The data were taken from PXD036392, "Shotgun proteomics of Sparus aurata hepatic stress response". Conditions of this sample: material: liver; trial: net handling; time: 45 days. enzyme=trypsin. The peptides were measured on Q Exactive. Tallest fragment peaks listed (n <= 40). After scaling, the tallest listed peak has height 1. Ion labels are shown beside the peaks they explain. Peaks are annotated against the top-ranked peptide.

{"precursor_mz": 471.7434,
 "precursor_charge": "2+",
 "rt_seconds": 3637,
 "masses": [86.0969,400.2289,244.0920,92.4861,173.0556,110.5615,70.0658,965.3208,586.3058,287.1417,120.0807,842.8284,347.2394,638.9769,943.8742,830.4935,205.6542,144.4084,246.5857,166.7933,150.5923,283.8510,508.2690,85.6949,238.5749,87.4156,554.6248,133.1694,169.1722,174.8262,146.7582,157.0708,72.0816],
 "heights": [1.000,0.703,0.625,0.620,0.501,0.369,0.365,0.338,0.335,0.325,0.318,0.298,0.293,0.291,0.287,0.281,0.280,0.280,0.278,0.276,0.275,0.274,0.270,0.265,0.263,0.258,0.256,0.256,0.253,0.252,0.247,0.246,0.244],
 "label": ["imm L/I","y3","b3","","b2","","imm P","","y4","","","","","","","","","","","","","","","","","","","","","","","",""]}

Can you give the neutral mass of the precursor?
From (m/z − 1.00728) × 2 we get 941.472 Da.

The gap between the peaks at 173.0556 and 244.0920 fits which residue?
Observed 71.0364, residue mass 71.0371, matched to alanine (A).

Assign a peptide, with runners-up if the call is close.
1) DGALWPQR [almost certain]

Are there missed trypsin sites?
None present.

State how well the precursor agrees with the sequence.
Compared with the calculated m/z (471.7432), the error amounts to +0.4 ppm.

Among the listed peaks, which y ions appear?
y3 and y4.